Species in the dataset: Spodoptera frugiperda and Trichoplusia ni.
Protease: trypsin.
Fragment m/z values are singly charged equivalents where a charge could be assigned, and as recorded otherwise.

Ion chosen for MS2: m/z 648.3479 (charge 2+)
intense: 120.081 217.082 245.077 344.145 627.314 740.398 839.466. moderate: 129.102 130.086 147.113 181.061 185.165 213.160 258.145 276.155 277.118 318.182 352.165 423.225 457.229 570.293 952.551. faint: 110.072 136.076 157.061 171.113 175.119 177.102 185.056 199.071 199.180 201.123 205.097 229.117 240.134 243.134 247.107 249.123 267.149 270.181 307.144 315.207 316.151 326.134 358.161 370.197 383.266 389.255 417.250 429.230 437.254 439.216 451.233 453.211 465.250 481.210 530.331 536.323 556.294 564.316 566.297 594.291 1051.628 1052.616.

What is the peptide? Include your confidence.
DEVLVIGFFEK
Confidence: confident
Other candidates: none close

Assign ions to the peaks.
147.113 y1; 276.155 y2; 423.225 y3; 570.293 y4; 627.314 y5; 740.398 y6; 839.466 y7; 952.551 y8; 1051.628 y9; 245.077 b2; 344.145 b3; 457.229 b4; 556.294 b5; 129.102 y1-H2O; 130.086 y1-NH3; 258.145 y2-H2O; 326.134 b3-H2O; 439.216 b4-H2O; 217.082 a2; 316.151 a3; 171.113 int. IG; 177.102 int. GF-CO; 185.165 int. VL-CO; 201.123 int. EV-CO; 205.097 int. GF; 213.160 int. VL; 229.117 int. EV; 249.123 int. FE-CO; 270.181 int. VIG; 277.118 int. FE; 318.182 int. IGF; 352.165 int. GFF; 383.266 int. LVIG; 417.250 int. VIGF; 465.250 int. IGFF; 481.210 int. GFFE; 120.081 Imm-F